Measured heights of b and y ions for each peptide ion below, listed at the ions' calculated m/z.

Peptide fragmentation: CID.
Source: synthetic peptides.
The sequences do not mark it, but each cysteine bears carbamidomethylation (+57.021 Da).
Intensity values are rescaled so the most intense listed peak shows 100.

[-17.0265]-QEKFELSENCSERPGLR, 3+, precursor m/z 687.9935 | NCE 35
241.08(2) b2
258.63(1) b4++
299.69(3) y5++
369.18(4) b3
442.28(9) y4
516.25(20) b4
544.77(26) y9++
598.38(4) y5
609.29(11) y10++
624.76(2) b10++
645.29(11) b5
652.80(41) y11++
709.35(43) y12++
732.80(2) b12++
758.37(7) b6
773.87(100) y13++
810.85(3) b13++
845.40(1) b7
847.40(97) y14++
911.45(3) y15++
944.43(3) b16++
974.48(1) y8

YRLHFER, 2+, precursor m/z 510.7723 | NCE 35
175.12(45) y1
285.66(6) b4++
294.65(4) y4++
304.16(14) y2
320.17(24) b2
351.19(5) y5++
359.20(7) b5++
423.72(20) b6++
429.24(8) y6++
433.26(11) b3
451.23(21) y3
570.31(27) b4
588.29(30) y4
701.37(75) y5
717.38(18) b5
846.43(100) b6

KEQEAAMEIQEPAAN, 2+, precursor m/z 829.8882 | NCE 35
258.14(2) b2
275.14(1) y3
372.19(53) y4
386.20(1) b3
501.23(12) y5
515.25(3) b4
586.28(10) b5
629.29(27) y6
644.30(3) b11++
657.32(23) b6
692.82(4) b12++
728.34(11) b13++
742.37(31) y7
763.86(74) b14++
788.36(33) b7
871.42(20) y8
917.40(44) b8
1002.46(19) y9
1030.49(60) b9
1073.49(10) y10
1144.53(4) y11
1158.55(40) b10
1273.57(2) y12
1287.59(100) b11
1401.63(1) y13
1455.68(4) b13

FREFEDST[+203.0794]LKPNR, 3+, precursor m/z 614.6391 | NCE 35
175.12(2) y1
257.66(3) y4++
304.18(5) b2
314.20(6) y5++
386.21(92) y3
433.22(3) b3
456.20(2) b7++
466.26(5) y6++
509.78(44) y7++
514.31(26) y4
567.29(11) y8++
580.29(3) b4
608.26(2) b8++
627.39(9) y5
631.81(2) y9++
705.35(4) y10++
709.33(21) b5
769.87(7) y11++
824.36(100) b6
834.40(4) b12++
911.39(3) b7
931.52(3) y6

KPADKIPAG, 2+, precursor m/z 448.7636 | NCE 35
226.15(11) b2
243.16(1) y5++
244.13(56) y3
297.19(4) b3
327.20(1) b6++
357.21(9) y4
375.73(12) b7++
384.72(100) y8++
411.25(46) b8++
412.22(12) b4
485.31(6) y5
540.31(5) b5
600.34(11) y6
653.40(45) b6
671.37(22) y7
750.45(1) b7
768.43(60) y8

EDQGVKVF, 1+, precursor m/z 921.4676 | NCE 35
373.14(1) b3
393.25(19) y3
430.16(3) b4
492.32(3) y4
529.23(27) b5
549.34(4) y5
657.32(14) b6
677.40(17) y6
756.39(100) b7
792.43(7) y7

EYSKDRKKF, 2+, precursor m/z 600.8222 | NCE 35
294.18(7) y2
312.14(2) b5++
454.24(26) b7++
454.77(15) y7++
518.28(100) b8++
536.30(13) y8++
578.38(24) y4
623.27(11) b5
693.40(7) y5
821.50(2) y6
907.46(9) b7
908.53(7) y7

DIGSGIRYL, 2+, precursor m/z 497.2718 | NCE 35
229.12(39) b2
282.68(1) y4++
286.14(8) b3
295.17(16) y2
350.19(2) b7++
354.71(19) y6++
373.17(14) b4
383.22(7) y7++
430.19(10) b5
431.72(67) b8++
439.76(3) y8++
451.27(53) y3
543.28(11) b6
564.35(20) y4
621.37(69) y5
699.38(15) b7
708.40(13) y6
765.43(100) y7
862.44(17) b8

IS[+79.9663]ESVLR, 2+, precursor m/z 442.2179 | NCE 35
175.12(36) y1
237.66(2) y4++
281.09(49) b2
288.20(51) y2
385.68(7) y6++
387.27(24) y3
410.13(14) b3
474.30(59) y4
497.16(2) b4
596.23(7) b5
603.35(100) y5
709.32(10) b6
770.34(63) y6

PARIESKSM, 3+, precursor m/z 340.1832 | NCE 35
150.06(15) y1
169.10(4) b2
237.09(15) y2
284.17(22) b5++
291.13(7) y5++
325.20(11) b3
327.68(4) b6++
391.73(78) b7++
425.73(51) y7++
435.25(35) b8++
438.28(2) b4
452.22(22) y4
461.24(100) y8++
567.32(13) b5
581.26(4) y5
654.36(9) b6

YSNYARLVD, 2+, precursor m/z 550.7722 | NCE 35
233.11(3) y2
251.10(5) b2
251.65(1) y4++
346.20(1) y3
365.15(4) b3
425.72(9) y7++
434.72(12) b7++
469.24(2) y8++
484.25(100) b8++
502.30(11) y4
528.21(17) b4
573.34(27) y5
599.25(3) b5
736.40(9) y6
755.35(11) b6
850.44(18) y7
868.43(20) b7
937.47(3) y8
967.50(5) b8

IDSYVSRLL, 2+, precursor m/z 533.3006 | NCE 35
229.12(32) b2
245.19(16) y2
316.15(13) b3
375.73(1) y6++
401.29(21) y3
411.21(21) b7++
419.25(8) y7++
467.75(75) b8++
476.76(5) y8++
479.21(11) b4
488.32(100) y4
578.28(26) b5
587.39(77) y5
665.31(4) b6
750.45(22) y6
821.42(37) b7
837.48(75) y7
934.50(28) b8
952.51(10) y8

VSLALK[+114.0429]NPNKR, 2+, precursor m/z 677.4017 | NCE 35
300.19(4) b3
303.21(3) y2
314.68(1) y5++
363.73(1) b6++
371.23(6) b4
417.26(3) y3
435.75(9) y6++
484.31(7) b5
492.29(19) y7++
514.31(45) y4
526.30(2) b9++
527.81(43) y8++
584.35(44) y9++
590.35(2) b10++
628.35(100) y5
726.45(17) b6
840.49(10) b7
870.49(52) y6
937.55(2) b8
983.57(27) y7
1051.59(1) b9
1054.61(13) y8
1167.70(2) y9
1179.68(6) b10

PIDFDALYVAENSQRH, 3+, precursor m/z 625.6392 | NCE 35
211.14(2) b2
312.18(1) y2
326.17(3) b3
421.20(2) y7++
440.24(1) y3
473.24(1) b4
527.27(3) y4
552.27(4) y9++
588.27(13) b5
608.81(13) y10++
641.31(3) y5
644.33(4) y11++
701.84(4) y12++
770.35(3) y6
772.39(4) b7
775.37(13) y13++
832.89(100) y14++
841.39(5) y7
860.42(4) b15++
889.43(17) y15++
935.45(3) b8
940.46(2) y8
1103.52(1) y9